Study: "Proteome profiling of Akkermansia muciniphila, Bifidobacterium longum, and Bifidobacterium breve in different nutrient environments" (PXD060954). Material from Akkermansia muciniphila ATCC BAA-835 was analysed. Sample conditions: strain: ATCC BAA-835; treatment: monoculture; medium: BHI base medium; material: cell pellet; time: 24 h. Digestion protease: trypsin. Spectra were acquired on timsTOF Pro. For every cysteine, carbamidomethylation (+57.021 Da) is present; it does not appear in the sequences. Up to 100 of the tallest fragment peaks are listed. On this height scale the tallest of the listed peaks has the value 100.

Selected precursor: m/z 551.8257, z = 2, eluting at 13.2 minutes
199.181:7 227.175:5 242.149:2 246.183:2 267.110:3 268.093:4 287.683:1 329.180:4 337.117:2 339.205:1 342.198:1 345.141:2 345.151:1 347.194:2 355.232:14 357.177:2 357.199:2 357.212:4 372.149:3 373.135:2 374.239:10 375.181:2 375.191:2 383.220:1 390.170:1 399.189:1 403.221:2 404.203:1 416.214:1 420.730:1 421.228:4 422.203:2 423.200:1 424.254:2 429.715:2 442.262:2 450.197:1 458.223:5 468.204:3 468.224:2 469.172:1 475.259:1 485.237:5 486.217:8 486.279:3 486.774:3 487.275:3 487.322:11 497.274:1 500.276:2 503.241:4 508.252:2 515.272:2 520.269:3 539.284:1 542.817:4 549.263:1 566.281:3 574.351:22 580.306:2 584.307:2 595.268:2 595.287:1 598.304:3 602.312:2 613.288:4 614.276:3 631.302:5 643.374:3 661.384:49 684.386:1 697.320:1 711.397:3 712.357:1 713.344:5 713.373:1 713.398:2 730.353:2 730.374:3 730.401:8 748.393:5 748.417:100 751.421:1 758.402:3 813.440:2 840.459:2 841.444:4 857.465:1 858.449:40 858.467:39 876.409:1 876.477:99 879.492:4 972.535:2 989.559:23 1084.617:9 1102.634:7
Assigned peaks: 246.183 y2 +VK; 374.239 y3 +Q; 487.322 y4 +L; 574.351 y5 +S; 287.683 y5^2; 661.384 y6 +S; 748.417 y7 +S; 876.477 y8 +Q; 989.559 y9 +L; 227.175 b2 +LL; 355.232 b3 +Q; 442.262 b4 +S; 857.465 b8; 357.212 y3-NH3; 643.374 y6-H2O; 730.401 y7-H2O; 858.467 y8-H2O; 972.535 y9-NH3; 486.279 y9-H2O^2; 486.774 y9-NH3^2; 424.254 b4-H2O; 711.397 b7-H2O; 199.181 a2; 542.817 precursor-H2O^2; 242.149 int(LQ); 329.180 int(LQS); 416.214 int(LQSS)
Best candidate: LLQSSSLQVK - firm, 99%
Chemical formula: C48H87N13O16
Calculated monoisotopic mass: 1101.6394 Da
Precursor error: -2.3 ppm
Backbone bonds with an ion: 8 of 9
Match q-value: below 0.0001
From protein: ATP:guanido phosphotransferase (Amuc_0058, B2ULB5)
Residues: 256-265
Precursor neutral mass: 1101.637 Da
Stretches of unproven order: V9-K10